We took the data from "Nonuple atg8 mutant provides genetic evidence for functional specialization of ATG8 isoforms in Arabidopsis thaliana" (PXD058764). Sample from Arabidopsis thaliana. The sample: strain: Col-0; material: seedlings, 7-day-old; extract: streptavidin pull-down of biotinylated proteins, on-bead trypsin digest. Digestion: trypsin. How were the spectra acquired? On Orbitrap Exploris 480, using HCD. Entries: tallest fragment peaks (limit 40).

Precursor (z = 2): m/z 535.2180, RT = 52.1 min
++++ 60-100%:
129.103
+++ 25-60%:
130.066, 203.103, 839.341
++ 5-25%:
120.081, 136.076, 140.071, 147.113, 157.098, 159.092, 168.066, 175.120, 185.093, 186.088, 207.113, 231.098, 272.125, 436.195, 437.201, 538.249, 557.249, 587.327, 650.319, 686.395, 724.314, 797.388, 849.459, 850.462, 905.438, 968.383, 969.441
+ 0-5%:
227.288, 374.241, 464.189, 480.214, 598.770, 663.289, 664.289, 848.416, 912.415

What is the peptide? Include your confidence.
TEDGETLC(+45.99)R (99%)

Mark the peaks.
{"175.12": "y(1)", "437.20": "y(3)", "538.25": "y(4)", "724.31": "y(6)", "839.34": "y(7)", "968.38": "y(8)", "231.10": "b(2)", "203.10": "a(2)"}

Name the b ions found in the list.
b2.

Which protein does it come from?
Tetratricopeptide repeat (TPR)-like superfamily protein (AN1_LOCUS497, A0A654E862), residues 262 to 270 (other genes whose proteins hold it: 2).